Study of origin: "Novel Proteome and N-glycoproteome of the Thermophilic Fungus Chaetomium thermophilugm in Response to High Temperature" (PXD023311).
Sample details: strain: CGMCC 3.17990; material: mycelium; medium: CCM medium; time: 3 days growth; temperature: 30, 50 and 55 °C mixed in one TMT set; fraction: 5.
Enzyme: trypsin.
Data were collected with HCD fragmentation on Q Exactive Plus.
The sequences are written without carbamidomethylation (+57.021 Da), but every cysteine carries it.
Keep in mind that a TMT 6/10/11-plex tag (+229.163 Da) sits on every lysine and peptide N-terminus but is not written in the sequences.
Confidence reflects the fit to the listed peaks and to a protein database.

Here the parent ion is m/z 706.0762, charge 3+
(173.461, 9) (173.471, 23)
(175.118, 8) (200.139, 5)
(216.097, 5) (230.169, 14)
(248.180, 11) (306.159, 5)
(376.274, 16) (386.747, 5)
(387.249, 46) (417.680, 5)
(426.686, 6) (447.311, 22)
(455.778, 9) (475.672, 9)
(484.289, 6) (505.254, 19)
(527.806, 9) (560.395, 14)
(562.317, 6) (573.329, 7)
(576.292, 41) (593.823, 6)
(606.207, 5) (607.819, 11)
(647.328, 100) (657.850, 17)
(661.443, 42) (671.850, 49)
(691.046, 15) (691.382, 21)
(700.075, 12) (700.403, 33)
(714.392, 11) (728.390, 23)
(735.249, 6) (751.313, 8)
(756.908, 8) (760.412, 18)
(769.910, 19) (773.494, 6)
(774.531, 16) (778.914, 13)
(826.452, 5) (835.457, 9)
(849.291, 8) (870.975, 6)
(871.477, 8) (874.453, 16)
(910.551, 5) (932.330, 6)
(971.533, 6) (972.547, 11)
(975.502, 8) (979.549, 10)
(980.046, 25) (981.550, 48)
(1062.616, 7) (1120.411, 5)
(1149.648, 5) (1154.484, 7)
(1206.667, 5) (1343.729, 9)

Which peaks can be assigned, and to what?
m/z 376.274: y1 +K
m/z 447.311: y2 +A
m/z 560.395: y3 +I
m/z 661.443: y4 +T
m/z 774.531: y5 +I
m/z 1062.616: y7 +CQ
m/z 1149.648: y8 +S
m/z 1206.667: y9 +G
m/z 1343.729: y10 +H
m/z 773.494: b3 +AKD
m/z 387.249: b3²⁺
m/z 910.551: b4 +H
m/z 455.778: b4²⁺
m/z 484.289: b5²⁺ +G
m/z 527.806: b6²⁺ +S
m/z 607.819: b7²⁺ +C
m/z 671.850: b8²⁺ +Q
m/z 728.390: b9²⁺ +I
m/z 778.914: b10²⁺ +T
m/z 835.457: b11²⁺ +I
m/z 870.975: b12²⁺ +A
m/z 769.910: b10-H2O²⁺
m/z 826.452: b11-H2O²⁺
m/z 700.075: prec-H2O³⁺
m/z 700.403: prec-NH3³⁺
m/z 230.169: tag ion
m/z 871.477: b12²⁺ 13C

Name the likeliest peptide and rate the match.
  AKDHGSCQITIAK (99%)

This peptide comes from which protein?
40S ribosomal protein S21-like protein (CTHT_0074200, G0SI21, Chaetomium thermophilum), residues 26 to 38.

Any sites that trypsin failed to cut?
Number missed: 1, directly after K2.

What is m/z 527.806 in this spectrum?
It is b6²⁺ at m/z 527.806: the first 6 residues (AKDHGS), charge 2+.